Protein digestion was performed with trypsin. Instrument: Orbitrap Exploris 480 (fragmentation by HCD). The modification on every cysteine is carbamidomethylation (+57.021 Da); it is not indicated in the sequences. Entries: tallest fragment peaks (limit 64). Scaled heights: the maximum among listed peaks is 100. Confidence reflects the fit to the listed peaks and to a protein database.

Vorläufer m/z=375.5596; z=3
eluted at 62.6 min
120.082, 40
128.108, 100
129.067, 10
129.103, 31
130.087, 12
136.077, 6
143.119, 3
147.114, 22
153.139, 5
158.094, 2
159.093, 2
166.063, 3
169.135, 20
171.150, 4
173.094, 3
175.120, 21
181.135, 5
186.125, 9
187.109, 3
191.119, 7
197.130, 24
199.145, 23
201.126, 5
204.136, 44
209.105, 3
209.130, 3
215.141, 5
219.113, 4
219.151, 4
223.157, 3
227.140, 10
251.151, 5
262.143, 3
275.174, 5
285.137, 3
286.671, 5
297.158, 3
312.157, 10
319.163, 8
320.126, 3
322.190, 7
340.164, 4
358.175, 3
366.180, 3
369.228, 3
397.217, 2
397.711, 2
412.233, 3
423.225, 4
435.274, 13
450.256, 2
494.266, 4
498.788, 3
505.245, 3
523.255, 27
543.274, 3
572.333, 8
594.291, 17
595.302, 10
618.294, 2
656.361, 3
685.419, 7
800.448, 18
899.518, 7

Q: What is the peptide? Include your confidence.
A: KPVDLHIFR
How sure: confident, 99%

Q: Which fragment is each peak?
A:
- 120.08: immonium F
- 175.12: y1
- 800.45: y6
- 435.27: y3
- 312.16: PVD internal
- 572.33: y4
- 899.52: y7
- 685.42: y5
- 322.19: y2
- 286.67: y4^2
- 423.23: b4-17
- 366.18: DLH internal
- 209.13: b2-17
- 498.79: y8^2
- 158.09: y1-17